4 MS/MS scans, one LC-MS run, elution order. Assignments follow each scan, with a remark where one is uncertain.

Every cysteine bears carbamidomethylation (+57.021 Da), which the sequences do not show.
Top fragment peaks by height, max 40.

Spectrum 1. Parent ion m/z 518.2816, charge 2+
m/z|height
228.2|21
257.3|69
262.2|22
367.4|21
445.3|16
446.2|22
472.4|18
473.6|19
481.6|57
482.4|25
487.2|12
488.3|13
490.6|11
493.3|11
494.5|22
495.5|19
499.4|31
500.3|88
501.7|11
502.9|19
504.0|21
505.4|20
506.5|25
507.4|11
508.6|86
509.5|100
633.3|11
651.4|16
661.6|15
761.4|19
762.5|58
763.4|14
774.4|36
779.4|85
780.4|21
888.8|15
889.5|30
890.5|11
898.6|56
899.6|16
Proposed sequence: KFVRENDK (confidence 0.45)
Assignments: 262.2: y2, 445.3: b7++ or y7-H2O++, 487.2: y4-H2O, 488.3: y4-NH3, 505.4: y4, 509.5: p-H2O++, 661.6: y5, 774.4: b6, 889.5: b7, 890.5: b7 iso1

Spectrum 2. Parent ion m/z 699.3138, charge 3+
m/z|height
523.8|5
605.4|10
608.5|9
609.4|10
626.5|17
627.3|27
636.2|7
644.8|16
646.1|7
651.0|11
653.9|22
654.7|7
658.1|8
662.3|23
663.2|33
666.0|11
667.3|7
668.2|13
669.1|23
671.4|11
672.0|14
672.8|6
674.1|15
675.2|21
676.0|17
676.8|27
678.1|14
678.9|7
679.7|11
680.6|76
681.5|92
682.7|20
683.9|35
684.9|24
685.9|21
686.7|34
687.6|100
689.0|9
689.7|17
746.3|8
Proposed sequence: HQYNSNNSSTGTSLDSLDR (confidence 0.60)
Assignments: 605.4: y5, 676.8: y13++, 746.3: b14++

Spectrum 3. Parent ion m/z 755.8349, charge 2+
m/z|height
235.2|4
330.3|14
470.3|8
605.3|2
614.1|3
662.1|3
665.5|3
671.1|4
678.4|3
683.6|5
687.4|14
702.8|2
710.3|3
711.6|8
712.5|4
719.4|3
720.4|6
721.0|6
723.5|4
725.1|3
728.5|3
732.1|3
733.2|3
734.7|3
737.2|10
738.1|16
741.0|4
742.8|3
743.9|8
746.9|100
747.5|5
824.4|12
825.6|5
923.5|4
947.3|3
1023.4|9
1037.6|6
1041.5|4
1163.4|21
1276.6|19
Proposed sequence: HPLSEFTNDYCK (confidence 0.95)
Assignments: 235.2: b2, 330.3: b3-H2O, 470.3: y3, 687.4: y11++, 746.9: p-H2O++, 947.3: y7, 1023.4: b9-H2O, 1041.5: b9, 1163.4: y9, 1276.6: y10

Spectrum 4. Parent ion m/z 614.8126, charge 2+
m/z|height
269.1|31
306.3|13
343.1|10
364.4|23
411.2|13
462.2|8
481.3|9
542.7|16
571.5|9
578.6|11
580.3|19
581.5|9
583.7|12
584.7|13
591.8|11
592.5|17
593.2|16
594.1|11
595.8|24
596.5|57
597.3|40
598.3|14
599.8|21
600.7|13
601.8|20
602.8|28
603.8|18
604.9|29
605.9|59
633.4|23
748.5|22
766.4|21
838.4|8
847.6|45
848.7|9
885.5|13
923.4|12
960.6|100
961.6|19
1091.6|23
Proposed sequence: HMLVDVVEMR (confidence 0.95)
Assignments: 269.1: b2, 306.3: y2, 481.3: b4, 596.5: b5, 605.9: p-H2O++, 633.4: y5, 748.5: y6, 847.6: y7, 848.7: y7 iso1, 923.4: b8, 960.6: y8, 961.6: y8 iso1, 1091.6: y9

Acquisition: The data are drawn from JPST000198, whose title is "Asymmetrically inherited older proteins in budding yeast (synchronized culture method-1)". The sample under study is from Saccharomyces cerevisiae. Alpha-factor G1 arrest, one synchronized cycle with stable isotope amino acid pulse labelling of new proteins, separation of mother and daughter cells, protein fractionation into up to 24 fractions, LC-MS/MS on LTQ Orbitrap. The digesting enzyme was trypsin. Acquisition instrument: LTQ Orbitrap. Expect fragment mass errors of up to 0.5 m/z.